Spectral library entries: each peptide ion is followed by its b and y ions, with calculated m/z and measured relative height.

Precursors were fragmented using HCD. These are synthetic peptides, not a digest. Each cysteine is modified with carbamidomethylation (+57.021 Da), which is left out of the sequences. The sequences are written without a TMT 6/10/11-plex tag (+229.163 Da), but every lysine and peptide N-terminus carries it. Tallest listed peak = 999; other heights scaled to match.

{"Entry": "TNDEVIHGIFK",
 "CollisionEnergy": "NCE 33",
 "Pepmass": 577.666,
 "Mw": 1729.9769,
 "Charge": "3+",
 "mz_values": [331.218,376.276,415.758,445.261,472.300,519.775,523.344,548.285,560.288,586.355,604.827,636.428,678.361,689.330,693.450,788.399,830.509,901.483,943.593],
 "intensity_values": [10,170,579,10,40,240,509,380,190,30,90,240,30,460,999,859,280,749,30],
 "assignment": ["b1","y1","y5²⁺","b2","y6²⁺","b7²⁺","y2","b8²⁺","b3","y8²⁺","b9²⁺","y3","b10²⁺","b4","y4","b5","y5","b6","y6"]}

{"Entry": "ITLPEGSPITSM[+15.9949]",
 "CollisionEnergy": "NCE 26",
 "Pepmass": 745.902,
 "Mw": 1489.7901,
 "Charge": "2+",
 "mz_values": [166.053,253.085,343.254,354.133,444.302,557.386,564.270,651.302,708.323,783.481,840.503,927.535,934.419,1024.588,1047.503,1137.672,1238.719,1325.751],
 "intensity_values": [310,370,30,440,40,270,410,20,20,130,90,999,100,10,10,949,390,100],
 "assignment": ["y1","y2","b1","y3","b2","b3","y5","y6","y7","b5","b6","b7","y9","b8","y10","b9","b10","b11"]}

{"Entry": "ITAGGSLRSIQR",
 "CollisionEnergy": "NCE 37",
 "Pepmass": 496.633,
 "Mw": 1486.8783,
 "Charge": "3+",
 "mz_values": [175.119,303.178,330.201,343.254,386.743,416.262,444.302,458.770,487.281,493.303,503.294,515.339,536.819,572.361,573.323,593.361,629.382,657.391,659.395,716.414,829.498,916.532,973.554,1044.591,1145.639],
 "intensity_values": [999,138,34,344,52,155,379,34,69,327,827,327,431,344,827,362,655,706,34,672,86,17,52,52,52],
 "assignment": ["y1","y2","y5²⁺","b1","y6²⁺","y3","b2","y8²⁺","y9²⁺","b8²⁺","y4","b3","b9²⁺","b4","y11²⁺","b10²⁺","b5","b11²⁺","y5","b6","b7","y8","y9","y10","y11"]}

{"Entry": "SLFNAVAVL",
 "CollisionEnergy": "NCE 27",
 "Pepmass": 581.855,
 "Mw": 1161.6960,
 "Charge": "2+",
 "mz_values": [132.102,231.170,302.207,430.286,577.355,691.398,762.435,861.503,932.540,1031.609],
 "intensity_values": [37,321,49,25,49,210,999,407,925,25],
 "assignment": ["y1","y2","y3","b2","b3","b4","b5","b6","b7","b8"]}

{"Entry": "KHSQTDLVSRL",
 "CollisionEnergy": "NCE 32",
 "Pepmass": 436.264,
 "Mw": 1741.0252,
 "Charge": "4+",
 "mz_values": [132.102,237.655,242.167,271.178,288.203,294.218,313.864,347.547,362.747,375.235,385.889,406.263,470.292,474.303,520.816,578.330,587.388,634.872,702.414,803.462],
 "intensity_values": [90,20,40,90,20,80,150,90,529,649,300,320,280,829,120,999,360,90,180,120],
 "assignment": ["y1","y4²⁺","b2³⁺","b3³⁺","y2","b1²⁺","b4³⁺","b5³⁺","b2²⁺","y3","b6³⁺","b3²⁺","b4²⁺","y4","b5²⁺","b6²⁺","y5","b7²⁺","y6","y7"]}

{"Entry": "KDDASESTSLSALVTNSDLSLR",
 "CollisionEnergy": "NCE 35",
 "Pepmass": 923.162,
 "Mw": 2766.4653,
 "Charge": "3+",
 "mz_values": [175.119,288.203,351.731,375.235,409.245,444.763,488.319,552.800,596.317,603.346,646.840,690.356,702.455,746.898,790.414,804.421,825.933,882.475,905.469,975.551,1004.537,1104.594,1117.621,1188.658,1191.626,1275.690,1379.705,1388.774,1475.806],
 "intensity_values": [391,51,237,113,999,113,608,577,453,72,402,999,103,340,505,299,258,62,989,72,814,196,484,453,82,824,51,155,144],
 "assignment": ["y1","y2","b2²⁺","y3","b3²⁺","b4²⁺","y4","b6²⁺","b7²⁺","y5","b8²⁺","b9²⁺","b2","b10²⁺","b11²⁺","y7","b12²⁺","b13²⁺","y8","b5","y9","b6","y10","y11","b7","y12","b9","y13","y14"]}

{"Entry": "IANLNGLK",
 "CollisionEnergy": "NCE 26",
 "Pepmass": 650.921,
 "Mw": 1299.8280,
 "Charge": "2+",
 "mz_values": [343.254,376.276,414.291,489.360,528.334,546.381,641.418,660.424,755.461,773.508,887.551,925.567,958.588],
 "intensity_values": [799,999,480,280,410,739,360,420,220,150,470,390,839],
 "assignment": ["b1","y1","b2","y2","b3","y3","b4","y4","b5","y5","y6","b7","y7"]}

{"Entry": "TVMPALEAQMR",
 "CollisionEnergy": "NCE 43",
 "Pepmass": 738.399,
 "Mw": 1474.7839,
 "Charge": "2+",
 "mz_values": [175.119,306.159,331.218,430.286,434.218,505.255,561.327,634.298,658.380,729.417,747.382,818.419,842.501,915.472,971.543,1046.512,1145.581],
 "intensity_values": [500,130,999,699,50,280,729,50,70,450,30,30,90,180,50,60,40],
 "assignment": ["y1","y2","b1","b2","y3","y4","b3","y5","b4","b5","y6","y7","b6","y8","b7","y9","y10"]}

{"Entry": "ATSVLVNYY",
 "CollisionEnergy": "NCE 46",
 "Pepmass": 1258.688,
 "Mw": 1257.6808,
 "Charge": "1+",
 "mz_values": [301.207,402.255,489.287,588.355,701.440],
 "intensity_values": [440,569,999,250,60],
 "assignment": ["b1","b2","b3","b4","b5"]}